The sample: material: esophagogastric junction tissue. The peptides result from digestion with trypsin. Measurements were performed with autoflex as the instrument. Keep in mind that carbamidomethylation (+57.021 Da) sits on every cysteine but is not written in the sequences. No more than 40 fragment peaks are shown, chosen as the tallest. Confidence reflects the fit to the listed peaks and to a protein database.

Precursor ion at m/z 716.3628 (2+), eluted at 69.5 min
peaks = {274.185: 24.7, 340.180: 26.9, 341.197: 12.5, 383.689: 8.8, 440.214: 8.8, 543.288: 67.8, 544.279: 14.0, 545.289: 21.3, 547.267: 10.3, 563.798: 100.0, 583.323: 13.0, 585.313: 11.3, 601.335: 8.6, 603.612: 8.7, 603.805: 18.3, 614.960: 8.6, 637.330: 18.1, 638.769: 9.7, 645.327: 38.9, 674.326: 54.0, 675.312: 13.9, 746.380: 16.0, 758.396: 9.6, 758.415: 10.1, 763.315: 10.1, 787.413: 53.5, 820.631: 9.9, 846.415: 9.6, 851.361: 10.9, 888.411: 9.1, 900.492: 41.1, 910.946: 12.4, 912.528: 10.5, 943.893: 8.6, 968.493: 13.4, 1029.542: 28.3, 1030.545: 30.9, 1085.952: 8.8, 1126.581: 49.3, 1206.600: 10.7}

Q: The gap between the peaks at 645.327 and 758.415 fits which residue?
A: Subtraction gives 113.088, which matches the residue mass of leucine or isoleucine (L/I) (113.084).

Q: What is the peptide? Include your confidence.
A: TGFPEIIMPGDVR, probability 0.99

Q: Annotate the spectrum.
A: y2 = 274.185, y5 = 543.288, y10^2 = 563.798, y11^2 = 637.330, b6 = 645.327, y6 = 674.326, b7 = 758.415, y7 = 787.413, y8 = 900.492, b9-H2O = 968.493, y9 = 1029.542, y9 isotope = 1030.545, y10 = 1126.581